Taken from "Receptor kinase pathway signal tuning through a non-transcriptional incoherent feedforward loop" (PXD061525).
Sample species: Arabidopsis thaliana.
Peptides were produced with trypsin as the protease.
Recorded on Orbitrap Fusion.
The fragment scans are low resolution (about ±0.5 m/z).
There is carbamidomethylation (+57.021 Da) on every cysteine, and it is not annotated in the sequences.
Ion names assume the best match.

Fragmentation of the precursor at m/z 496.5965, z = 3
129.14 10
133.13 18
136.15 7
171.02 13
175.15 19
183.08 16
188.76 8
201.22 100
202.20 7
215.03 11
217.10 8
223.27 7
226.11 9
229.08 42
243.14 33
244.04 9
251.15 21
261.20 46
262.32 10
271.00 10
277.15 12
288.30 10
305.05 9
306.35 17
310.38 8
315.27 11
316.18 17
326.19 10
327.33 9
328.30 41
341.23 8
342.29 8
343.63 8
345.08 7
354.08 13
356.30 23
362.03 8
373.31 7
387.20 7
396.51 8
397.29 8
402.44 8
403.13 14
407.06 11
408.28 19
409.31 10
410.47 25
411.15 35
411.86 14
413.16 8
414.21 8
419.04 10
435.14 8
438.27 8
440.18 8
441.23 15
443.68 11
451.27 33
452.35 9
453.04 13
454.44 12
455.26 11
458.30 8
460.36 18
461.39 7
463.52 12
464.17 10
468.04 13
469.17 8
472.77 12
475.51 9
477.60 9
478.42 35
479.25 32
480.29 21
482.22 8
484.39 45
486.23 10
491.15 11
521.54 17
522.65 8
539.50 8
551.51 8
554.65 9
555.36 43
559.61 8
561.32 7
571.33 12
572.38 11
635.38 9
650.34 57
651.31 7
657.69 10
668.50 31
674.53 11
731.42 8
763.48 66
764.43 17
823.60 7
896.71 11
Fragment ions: [(484.39, "y4"), (555.36, "y5"), (411.15, "b7++"), (668.50, "y6"), (175.15, "y1"), (354.08, "b6++"), (896.71, "y8"), (657.69, "b12++"), (288.30, "y2"), (217.10, "b2"), (551.51, "b10++"), (136.15, "immonium Y"), (387.20, "y3")]
First choice: DTYPDDLLAPVLR
Est. probability: 0.90
Alternative assignments: -
Mods: none
Formula: C67H106N16O22
Mass error: +0.6 ppm
Explained intensity: 16%
Source protein: 3-ketoacyl-CoA thiolase 2, peroxisomal (PED1, Q56WD9)
Observed mass: 1486.768 Da